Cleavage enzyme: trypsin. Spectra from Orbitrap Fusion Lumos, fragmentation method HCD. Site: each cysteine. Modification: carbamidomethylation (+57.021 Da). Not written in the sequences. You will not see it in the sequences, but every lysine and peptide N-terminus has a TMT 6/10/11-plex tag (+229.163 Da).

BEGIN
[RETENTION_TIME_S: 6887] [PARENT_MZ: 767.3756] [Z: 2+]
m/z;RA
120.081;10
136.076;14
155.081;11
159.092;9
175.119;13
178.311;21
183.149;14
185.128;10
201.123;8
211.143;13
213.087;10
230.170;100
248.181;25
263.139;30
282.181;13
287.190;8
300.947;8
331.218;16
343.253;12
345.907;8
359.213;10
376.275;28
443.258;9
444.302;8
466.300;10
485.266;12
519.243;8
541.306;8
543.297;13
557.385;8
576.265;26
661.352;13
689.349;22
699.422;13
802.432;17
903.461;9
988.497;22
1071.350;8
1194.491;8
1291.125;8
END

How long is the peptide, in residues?
Residue count: 12.

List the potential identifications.
ECGILADPEGPF
Probability: 99%

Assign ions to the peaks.
immonium F: 120.08
tag ion: 230.17
y2: 263.14
a1: 331.22
b1: 359.21
b2: 519.24
b3: 576.27
a4: 661.35
b4: 689.35
b5: 802.43
b7: 988.50